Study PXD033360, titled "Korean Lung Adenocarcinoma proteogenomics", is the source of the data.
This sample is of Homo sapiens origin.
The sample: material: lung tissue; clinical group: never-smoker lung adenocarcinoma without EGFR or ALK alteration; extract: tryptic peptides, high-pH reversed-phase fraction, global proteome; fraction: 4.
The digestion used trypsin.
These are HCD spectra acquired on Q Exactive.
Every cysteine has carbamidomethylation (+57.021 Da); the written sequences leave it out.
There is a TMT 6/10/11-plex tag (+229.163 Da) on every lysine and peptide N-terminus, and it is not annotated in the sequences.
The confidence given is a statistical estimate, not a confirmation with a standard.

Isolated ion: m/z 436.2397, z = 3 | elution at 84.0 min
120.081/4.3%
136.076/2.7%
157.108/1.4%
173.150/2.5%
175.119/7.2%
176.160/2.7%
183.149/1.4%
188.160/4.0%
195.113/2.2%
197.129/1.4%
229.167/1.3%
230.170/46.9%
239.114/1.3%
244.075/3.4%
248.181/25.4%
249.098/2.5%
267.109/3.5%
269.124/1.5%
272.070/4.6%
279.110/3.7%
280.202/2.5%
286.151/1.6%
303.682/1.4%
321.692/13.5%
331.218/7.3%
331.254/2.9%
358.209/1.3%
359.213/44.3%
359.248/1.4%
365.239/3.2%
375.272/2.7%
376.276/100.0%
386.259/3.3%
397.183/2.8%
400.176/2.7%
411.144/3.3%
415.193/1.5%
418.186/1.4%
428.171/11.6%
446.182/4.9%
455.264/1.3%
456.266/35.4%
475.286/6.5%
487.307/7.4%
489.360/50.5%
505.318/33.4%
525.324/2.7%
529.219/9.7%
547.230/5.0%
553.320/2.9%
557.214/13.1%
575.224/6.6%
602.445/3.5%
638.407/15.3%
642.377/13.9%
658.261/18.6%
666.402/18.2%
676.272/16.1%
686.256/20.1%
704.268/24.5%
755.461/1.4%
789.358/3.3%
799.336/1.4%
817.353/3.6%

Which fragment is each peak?
230.170 = whole tag | 331.218 = a1+ | 359.213 = b1+ | 359.248 = y1-NH3+ | 376.276 = y1+ | 456.266 = b2+ | 487.307 = y2-H2O+ | 505.318 = y2+

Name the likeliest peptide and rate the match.
EPSVCEK
Conf.: 95%
Likely co-fragmented peptide: EPPLHEK, charge 3, m/z 436.60; its peaks: 553.320 = b3+ | 642.377 = y3+ | 666.402 = b4+ | 755.461 = y4+